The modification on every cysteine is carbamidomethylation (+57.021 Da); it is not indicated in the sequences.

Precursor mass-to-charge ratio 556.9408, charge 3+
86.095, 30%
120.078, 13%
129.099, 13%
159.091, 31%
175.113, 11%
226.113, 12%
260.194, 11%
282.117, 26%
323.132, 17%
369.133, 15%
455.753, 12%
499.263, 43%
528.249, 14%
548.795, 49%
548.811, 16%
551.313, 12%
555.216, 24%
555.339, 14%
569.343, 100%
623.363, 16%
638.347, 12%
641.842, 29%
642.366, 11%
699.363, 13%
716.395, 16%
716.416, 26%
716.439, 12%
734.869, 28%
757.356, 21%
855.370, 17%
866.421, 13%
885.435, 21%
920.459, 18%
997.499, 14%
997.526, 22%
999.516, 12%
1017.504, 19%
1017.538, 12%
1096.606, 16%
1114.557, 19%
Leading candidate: EAADWVSGHFPSPIR
Conf.: high
Precursor mass error: -3.0 ppm; Cleavages seen: 8 of 14; Source protein: DNA polymerase delta catalytic subunit (POLD1, P28340); Location: 777-791; Observed mass: 1667.801 Da
Assigned peaks: 86.095 -> imm. L/I, 120.078 -> imm. F, 159.091 -> imm. W, 369.133 -> b4-H2O+, 455.753 -> y8++, 499.263 -> y9++, 548.795 -> y10++, 555.216 -> b5-H2O+, 569.343 -> y5+, 641.842 -> y11++, 699.363 -> y12++, 716.416 -> y6+, 734.869 -> y13++, 997.526 -> y9+, 1096.606 -> y10+

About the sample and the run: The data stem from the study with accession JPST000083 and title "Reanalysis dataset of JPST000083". Species of origin: Homo sapiens. Sample conditions: strain: 414C2 induced pluripotent stem cell line; material: cells. Digestion enzyme: trypsin. Note that the instrument was TripleTOF 5600.